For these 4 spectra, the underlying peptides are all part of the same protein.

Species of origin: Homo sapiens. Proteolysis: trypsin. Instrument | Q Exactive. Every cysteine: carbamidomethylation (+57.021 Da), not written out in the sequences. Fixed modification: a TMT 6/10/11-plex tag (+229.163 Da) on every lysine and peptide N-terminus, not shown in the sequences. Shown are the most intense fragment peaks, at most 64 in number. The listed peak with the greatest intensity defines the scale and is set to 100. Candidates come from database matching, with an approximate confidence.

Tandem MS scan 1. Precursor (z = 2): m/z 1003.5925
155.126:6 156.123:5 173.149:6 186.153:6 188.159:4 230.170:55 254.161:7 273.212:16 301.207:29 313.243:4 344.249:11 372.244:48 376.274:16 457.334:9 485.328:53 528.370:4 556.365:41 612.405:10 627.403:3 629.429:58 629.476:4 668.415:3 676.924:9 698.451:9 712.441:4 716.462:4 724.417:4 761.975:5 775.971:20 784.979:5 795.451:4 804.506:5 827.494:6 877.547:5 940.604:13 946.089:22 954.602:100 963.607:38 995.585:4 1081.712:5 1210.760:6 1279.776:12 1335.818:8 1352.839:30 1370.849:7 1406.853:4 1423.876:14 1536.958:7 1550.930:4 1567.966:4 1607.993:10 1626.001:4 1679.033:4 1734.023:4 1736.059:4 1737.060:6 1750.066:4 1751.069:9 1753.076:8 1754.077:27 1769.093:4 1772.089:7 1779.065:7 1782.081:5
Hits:
* AALAPAKES(ph)PRK (almost certain, 99%)
Peak identities:
| m/z | ion |
|---|---|
| 954.602 | p-H3PO4(2+) |
| 629.429 | y3 |
| 230.170 | whole tag |
| 485.328 | b3 |
| 372.244 | b2 |
| 556.365 | b4 |
| 1352.839 | y8-H3PO4 |
| 301.207 | b1 |
| 273.212 | a1 |
| 376.274 | y1 |
| 1423.876 | y9-H3PO4 |
| 1279.776 | b9-H3PO4 |
| 344.249 | a2 |
| 612.405 | y3-NH3 |
| 1607.993 | y11-H3PO4 |
| 676.924 | y8-H3PO4(2+) |
| 698.451 | y4-H3PO4 |
| 457.334 | a3 |
| 1536.958 | y10-H3PO4 |
| 254.161 | int PR |
| 1210.760 | b8 |
| 827.494 | y5-H3PO4 |
| 1081.712 | b7 |
| 804.506 | y11-H3PO4(2+) |
| 528.370 | a4 |
| 712.441 | y9-H3PO4(2+) |

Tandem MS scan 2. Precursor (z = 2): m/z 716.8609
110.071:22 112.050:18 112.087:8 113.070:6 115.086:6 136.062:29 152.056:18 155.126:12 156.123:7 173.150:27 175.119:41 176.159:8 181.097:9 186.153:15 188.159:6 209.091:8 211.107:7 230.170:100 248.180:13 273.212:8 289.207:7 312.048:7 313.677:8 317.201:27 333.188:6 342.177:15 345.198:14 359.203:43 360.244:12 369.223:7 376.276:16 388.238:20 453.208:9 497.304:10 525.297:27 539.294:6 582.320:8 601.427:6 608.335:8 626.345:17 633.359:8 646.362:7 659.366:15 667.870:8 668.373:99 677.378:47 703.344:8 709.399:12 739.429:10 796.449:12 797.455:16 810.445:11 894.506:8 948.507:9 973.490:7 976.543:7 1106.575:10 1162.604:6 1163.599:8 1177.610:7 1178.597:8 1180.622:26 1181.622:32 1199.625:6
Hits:
* SAHTLGPT(ph)PSR (almost certain, 99%)
Peak identities:
| m/z | ion |
|---|---|
| 230.170 | whole tag |
| 359.203 | y3 |
| 175.119 | y1 |
| 317.201 | b1 |
| 525.297 | b3 |
| 110.071 | Imm-H |
| 388.238 | b2 |
| 626.345 | b4 |
| 342.177 | y3-NH3 |
| 360.244 | a2 |
| 709.399 | y7-H3PO4 |
| 796.449 | b6 |
| 810.445 | y8-H3PO4 |
| 739.429 | b5 |
| 497.304 | a3 |
| 667.870 | p-H3PO4(2+) |
| 608.335 | b4-H2O |
| 112.087 | Imm-R-NH3 |
| 976.543 | b8-H3PO4 |
| 289.207 | a1 |
| 539.294 | y5-H3PO4 |

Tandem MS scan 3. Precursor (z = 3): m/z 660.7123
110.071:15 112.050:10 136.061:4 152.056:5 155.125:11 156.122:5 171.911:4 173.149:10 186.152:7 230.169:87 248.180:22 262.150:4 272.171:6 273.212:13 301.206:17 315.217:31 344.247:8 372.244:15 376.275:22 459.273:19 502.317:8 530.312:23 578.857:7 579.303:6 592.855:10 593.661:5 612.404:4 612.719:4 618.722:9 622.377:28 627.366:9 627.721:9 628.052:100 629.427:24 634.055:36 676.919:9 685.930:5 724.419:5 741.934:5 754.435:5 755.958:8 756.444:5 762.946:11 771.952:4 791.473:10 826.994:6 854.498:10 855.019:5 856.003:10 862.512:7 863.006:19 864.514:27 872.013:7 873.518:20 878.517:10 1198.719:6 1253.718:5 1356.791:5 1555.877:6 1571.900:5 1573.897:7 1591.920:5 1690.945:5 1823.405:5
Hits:
* AASAPAKES(ph)PRK (almost certain, 99%)
Peak identities:
| m/z | ion |
|---|---|
| 628.052 | p-H3PO4(3+) |
| 230.169 | whole tag |
| 315.217 | y3(2+) |
| 629.427 | y3 |
| 530.312 | b4 |
| 376.275 | y1 |
| 459.273 | b3 |
| 301.206 | b1 |
| 372.244 | b2 |
| 273.212 | a1 |
| 592.855 | b8(2+) |
| 791.473 | y11-H3PO4(2+) |
| 627.366 | b5 |
| 676.919 | y8-H3PO4(2+) |
| 755.958 | y10-H3PO4(2+) |
| 502.317 | a4 |
| 344.247 | a2 |
| 1253.718 | b9-H3PO4 |
| 612.404 | y3-NH3 |

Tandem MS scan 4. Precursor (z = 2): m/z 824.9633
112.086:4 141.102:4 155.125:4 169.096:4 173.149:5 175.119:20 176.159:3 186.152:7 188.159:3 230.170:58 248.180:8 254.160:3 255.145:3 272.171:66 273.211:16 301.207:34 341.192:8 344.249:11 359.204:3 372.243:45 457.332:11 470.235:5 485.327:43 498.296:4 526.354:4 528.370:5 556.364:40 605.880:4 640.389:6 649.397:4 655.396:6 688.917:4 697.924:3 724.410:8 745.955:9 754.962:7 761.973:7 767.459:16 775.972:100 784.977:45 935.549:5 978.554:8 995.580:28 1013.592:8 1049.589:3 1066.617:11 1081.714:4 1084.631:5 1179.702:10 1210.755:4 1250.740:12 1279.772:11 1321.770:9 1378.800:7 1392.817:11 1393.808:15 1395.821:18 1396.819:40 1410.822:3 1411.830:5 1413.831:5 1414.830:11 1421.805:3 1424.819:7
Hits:
* AALAPAKES(ph)PR (almost certain, 99%)
Peak identities:
| m/z | ion |
|---|---|
| 775.972 | p-H3PO4(2+) |
| 272.171 | y2 |
| 230.170 | whole tag |
| 372.243 | b2 |
| 485.327 | b3 |
| 556.364 | b4 |
| 301.207 | b1 |
| 995.580 | y7-H3PO4 |
| 175.119 | y1 |
| 273.211 | a1 |
| 1250.740 | y10-H3PO4 |
| 1279.772 | b9-H3PO4 |
| 344.249 | a2 |
| 1066.617 | y8-H3PO4 |
| 457.332 | a3 |
| 1179.702 | y9-H3PO4 |
| 341.192 | y3-H3PO4 |
| 655.396 | int PAKE |
| 640.389 | b9-H3PO4(2+) |
| 470.235 | y4-H3PO4 |
| 528.370 | a4 |
| 1210.755 | b8 |
| 688.917 | b10-H3PO4(2+) |
| 1081.714 | b7 |
| 605.880 | b8(2+) |
| 498.296 | y7-H3PO4(2+) |
| 141.102 | int AP-CO |
| 112.086 | Imm-R-NH3 |
| 526.354 | int PAK |
| 169.096 | int AP |
| 254.160 | y2-H2O |
| 255.145 | y2-NH3 |

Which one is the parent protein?
Treacle protein (TCOF1, Q13428).

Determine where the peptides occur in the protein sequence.
AASAPAKESPRK (373-384), AALAPAKESPR (898-908), AALAPAKESPRK (898-909), SAHTLGPTPSR (1168-1178).

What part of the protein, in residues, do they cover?
That is 35 of 1488 residues, so 2%.